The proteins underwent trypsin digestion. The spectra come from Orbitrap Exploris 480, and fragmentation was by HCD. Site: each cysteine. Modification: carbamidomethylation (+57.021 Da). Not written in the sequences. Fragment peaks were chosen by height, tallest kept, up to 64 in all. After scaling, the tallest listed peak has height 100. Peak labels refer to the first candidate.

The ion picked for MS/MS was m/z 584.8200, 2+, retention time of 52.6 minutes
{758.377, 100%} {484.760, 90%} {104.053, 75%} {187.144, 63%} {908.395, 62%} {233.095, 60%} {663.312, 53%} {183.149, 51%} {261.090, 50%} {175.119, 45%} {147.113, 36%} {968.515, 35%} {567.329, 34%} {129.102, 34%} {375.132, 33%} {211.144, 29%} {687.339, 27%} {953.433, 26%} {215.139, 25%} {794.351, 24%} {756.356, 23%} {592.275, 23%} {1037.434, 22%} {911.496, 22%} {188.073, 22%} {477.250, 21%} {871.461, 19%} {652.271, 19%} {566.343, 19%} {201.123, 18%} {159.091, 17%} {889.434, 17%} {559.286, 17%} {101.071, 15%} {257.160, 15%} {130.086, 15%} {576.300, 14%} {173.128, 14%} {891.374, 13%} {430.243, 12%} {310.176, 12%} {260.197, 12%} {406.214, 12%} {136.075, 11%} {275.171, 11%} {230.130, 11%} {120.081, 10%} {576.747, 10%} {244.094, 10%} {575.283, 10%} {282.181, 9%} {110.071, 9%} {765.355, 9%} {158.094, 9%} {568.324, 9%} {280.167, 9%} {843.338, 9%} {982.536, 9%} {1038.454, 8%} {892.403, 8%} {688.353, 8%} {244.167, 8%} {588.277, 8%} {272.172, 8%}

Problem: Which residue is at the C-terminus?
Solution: Arginine, R.

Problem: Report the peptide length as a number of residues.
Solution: Residue count: 11.

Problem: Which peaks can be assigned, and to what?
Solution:
175.119: y1
272.172: y2
430.243: y4
559.286: y5
687.339: y6
758.377: y7
871.461: y8
968.515: y9
484.760: y9(2+)
201.123: b2
158.094: y1-NH3
280.167: b3-H2O
173.128: a2
576.300: precursor-NH3(2+)
282.181: PIA internal
101.071: Imm-Q

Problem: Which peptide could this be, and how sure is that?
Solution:
  LSPIAQESAPR 0.99
Likely also present: MENMADAMQK, charge 2, m/z 584.74; its peaks: y1 147.113, b2 261.090, y2 275.171, b3 375.132, y3 406.214, y4 477.250, y5 592.275, y6 663.312, y7 794.351, y8 908.395, y9 1037.434